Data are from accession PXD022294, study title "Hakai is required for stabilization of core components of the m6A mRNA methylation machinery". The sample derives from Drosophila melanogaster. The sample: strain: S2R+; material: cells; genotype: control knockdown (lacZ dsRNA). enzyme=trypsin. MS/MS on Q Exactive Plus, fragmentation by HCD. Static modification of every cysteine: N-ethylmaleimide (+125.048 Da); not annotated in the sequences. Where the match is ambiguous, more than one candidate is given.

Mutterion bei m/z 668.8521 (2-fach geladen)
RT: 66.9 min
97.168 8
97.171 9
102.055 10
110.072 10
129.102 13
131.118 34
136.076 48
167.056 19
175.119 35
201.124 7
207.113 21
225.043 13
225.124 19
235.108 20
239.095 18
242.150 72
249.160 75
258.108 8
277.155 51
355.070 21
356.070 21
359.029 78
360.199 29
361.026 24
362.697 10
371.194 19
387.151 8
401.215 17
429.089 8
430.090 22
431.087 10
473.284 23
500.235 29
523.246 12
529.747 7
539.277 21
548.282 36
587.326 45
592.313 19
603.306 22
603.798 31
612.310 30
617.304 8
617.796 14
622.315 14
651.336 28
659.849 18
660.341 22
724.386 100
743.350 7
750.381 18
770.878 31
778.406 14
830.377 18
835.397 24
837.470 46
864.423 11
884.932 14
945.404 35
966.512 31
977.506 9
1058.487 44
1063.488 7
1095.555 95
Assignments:
175.12	y1
360.20	y3
473.28	y4
587.33	y5
724.39	y6
362.70	y6++
837.47	y7
966.51	y8
1095.56	y9
548.28	y9++
612.31	y10++
242.15	b2
371.19	b3
500.24	b4
750.38	b6
864.42	b7
977.51	b8
539.28	y9-H2O++
603.31	y10-H2O++
603.80	y10-NH3++
225.12	b2-NH3
659.85	precursor-H2O++
660.34	precursor-NH3++
258.11	int. QE
387.15	int. QEE
102.06	immonium E
110.07	immonium H
Sequence: LQEEIHNLGQR [high]
Mods: none; Elemental formula: C56H93N19O19; Calculated monoisotopic mass: 1335.6895 Da; Error: +0.1 ppm; Backbone bonds with an ion: 9 of 10; Source protein: Protein lava lamp (lva, Q8MSS1); Protein positions: 1222-1232; Protein's organism: Drosophila melanogaster; Measured neutral mass: 1335.690 Da; Stretches of unproven order: G9-Q10